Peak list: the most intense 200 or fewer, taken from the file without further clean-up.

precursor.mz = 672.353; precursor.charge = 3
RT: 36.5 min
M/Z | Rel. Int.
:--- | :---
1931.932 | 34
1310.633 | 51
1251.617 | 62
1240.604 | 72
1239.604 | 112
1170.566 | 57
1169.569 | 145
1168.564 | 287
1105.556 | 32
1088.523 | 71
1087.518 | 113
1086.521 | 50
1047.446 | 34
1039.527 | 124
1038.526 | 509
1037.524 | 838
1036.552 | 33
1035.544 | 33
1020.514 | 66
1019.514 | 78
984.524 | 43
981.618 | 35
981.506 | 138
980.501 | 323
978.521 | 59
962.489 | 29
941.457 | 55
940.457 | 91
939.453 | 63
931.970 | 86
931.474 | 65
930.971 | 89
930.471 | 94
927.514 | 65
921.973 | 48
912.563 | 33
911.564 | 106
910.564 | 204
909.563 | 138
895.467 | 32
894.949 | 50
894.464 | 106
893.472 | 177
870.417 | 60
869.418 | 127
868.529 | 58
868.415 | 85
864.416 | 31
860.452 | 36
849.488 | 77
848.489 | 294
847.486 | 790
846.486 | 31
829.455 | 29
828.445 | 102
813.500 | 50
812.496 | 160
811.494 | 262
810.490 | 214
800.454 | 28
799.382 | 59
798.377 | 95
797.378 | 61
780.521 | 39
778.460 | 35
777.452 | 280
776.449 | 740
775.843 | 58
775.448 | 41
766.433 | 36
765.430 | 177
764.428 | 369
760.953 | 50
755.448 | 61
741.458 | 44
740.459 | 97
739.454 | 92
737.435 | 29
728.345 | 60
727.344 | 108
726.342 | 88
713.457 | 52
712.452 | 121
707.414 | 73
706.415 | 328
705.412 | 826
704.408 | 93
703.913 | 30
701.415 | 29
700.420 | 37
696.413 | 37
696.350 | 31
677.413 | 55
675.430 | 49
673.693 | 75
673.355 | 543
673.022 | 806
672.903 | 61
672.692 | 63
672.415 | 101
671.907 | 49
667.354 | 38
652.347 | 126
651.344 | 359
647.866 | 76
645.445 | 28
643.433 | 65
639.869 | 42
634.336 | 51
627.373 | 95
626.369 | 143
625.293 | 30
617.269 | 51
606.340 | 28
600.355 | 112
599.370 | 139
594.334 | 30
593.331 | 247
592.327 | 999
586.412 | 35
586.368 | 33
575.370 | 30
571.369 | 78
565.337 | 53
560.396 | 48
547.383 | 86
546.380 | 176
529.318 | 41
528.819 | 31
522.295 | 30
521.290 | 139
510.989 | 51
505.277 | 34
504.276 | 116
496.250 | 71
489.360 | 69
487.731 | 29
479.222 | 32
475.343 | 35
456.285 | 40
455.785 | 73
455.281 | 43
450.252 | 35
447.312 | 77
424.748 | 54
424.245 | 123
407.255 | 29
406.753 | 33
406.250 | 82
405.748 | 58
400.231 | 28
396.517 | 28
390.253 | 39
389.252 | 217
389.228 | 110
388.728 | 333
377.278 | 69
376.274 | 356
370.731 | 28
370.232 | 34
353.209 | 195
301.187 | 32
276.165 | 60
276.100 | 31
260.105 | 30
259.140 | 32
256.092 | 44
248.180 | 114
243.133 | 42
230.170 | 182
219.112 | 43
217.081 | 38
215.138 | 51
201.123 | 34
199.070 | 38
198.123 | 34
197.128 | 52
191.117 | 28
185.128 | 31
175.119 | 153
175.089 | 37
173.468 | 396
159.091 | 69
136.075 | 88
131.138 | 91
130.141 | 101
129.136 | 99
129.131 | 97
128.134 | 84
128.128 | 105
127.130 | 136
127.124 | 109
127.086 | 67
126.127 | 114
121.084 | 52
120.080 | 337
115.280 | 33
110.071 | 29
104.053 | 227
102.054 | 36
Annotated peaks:
102.054 → Imm-E
104.053 → Imm-M
120.080 → Imm-F
121.084 → Imm-F M+1
126.127 → reporter
127.124 → reporter
127.130 → reporter
128.128 → reporter
128.134 → reporter
129.131 → reporter
129.136 → reporter
130.141 → reporter
131.138 → reporter
136.075 → Imm-Y
175.119 → y1
185.128 → internal AI
197.128 → internal LT-H2O
199.070 → internal SE-H2O
215.138 → internal LT
217.081 → internal SE
230.170 → cleaved tag
243.133 → internal EI
259.140 → y2-NH3
260.105 → internal AMG
276.100 → internal MGS
276.165 → y2
389.252 → y3
390.253 → y3 M+1
450.252 → b2
504.276 → y4
505.277 → y4 M+1
521.290 → b3
522.295 → b3 M+1
592.327 → b4
593.331 → b4 M+1
594.334 → b4 M+2
651.344 → y5
652.347 → y5 M+1
677.413 → a5
705.412 → b5
706.415 → b5 M+1
707.414 → b5 M+2
764.428 → y6
765.430 → y6 M+1
766.433 → y6 M+2
776.449 → b6
777.452 → b6 M+1
778.460 → b6 M+2
847.486 → b7
848.489 → b7 M+1
849.488 → b7 M+2
893.472 → y7
962.489 → y8-H2O
978.521 → b8
980.501 → y8
981.506 → y8 M+1
1019.514 → y9-H2O
1020.514 → y9-H2O M+1
1035.544 → b9
1036.552 → b9 M+1
1037.524 → y9
1038.526 → y9 M+1
1039.527 → y9 M+2
1168.564 → y10
1169.569 → y10 M+1
1170.566 → y10 M+2
1239.604 → y11
1240.604 → y11 M+1
1251.617 → b11
1310.633 → y12
Candidate sequences:
1. [TMT6plex]-YGAAIAAMGSEIFDLTR, 99%
Mods: a TMT 6/10/11-plex tag on the N-terminus | Elemental formula: C87[13C]4H144N21[15N]O27S | Calculated mass: 2014.0397 Da | Share of listed intensity explained: 53% | Bonds covered: 15 of 16 | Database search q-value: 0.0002 | Protein match: Uncharacterized protein (CTHT_0043620, G0S8W1) | Residues: 570-586 | Taxon: Chaetomium thermophilum | Measured neutral mass: 2014.037 Da

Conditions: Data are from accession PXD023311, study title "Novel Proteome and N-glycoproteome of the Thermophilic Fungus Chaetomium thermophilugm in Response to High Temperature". The sample originates from Thermochaetoides thermophila. Conditions of this sample: strain: CGMCC 3.17990; material: mycelium; medium: CCM medium; time: 3 days growth; temperature: 30, 50 and 55 °C mixed in one TMT set; fraction: 15. The peptides come from proteins digested with trypsin. The spectra come from Q Exactive Plus, and fragmentation was by HCD.